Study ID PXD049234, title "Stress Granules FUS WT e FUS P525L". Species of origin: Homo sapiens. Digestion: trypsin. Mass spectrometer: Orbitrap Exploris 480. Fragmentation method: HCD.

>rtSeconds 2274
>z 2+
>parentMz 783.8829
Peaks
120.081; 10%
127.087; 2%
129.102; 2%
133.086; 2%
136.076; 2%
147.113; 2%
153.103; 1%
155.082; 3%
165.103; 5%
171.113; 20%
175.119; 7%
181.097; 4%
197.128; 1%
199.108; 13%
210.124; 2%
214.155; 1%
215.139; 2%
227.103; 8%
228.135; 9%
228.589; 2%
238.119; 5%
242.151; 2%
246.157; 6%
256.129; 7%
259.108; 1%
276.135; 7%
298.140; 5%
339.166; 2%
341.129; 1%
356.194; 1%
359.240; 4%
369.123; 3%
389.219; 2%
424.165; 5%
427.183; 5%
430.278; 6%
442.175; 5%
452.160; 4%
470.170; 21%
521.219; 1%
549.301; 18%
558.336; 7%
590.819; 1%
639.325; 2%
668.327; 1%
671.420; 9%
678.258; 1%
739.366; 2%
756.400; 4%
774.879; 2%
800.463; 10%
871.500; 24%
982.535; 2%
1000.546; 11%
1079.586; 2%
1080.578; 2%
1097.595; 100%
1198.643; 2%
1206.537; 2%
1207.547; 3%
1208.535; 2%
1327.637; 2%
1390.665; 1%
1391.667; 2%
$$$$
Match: C(+39.99)AGPTPEAELQALAR (prob. 0.70)
Observed mass: 1565.751 Da
Ion assignments:
GP-CO internal: 127.09
GP internal: 155.08
PT-CO internal: 171.11
y1: 175.12
PT-H2O internal: 181.10
PT internal: 199.11
LQ-CO internal: 214.16
PE internal: 227.10
GPT-H2O internal: 238.12
LQ internal: 242.15
y2: 246.16
GPT internal: 256.13
PEA internal: 298.14
a4: 341.13
y3: 359.24
b4: 369.12
PEAE internal: 427.18
y4: 430.28
a5: 442.18
b5-H2O: 452.16
b5: 470.17
y10^2+: 549.30
y5: 558.34
y11-H2O^2+: 590.82
PEAELQ internal: 668.33
y6: 671.42
b7-H2O: 678.26
p-H2O^2+: 774.88
y7: 800.46
y8: 871.50
y9-H2O: 982.54
y9: 1000.55
y10-H2O: 1079.59
y10-NH3: 1080.58
y10: 1097.60
y11: 1198.64
b12: 1208.54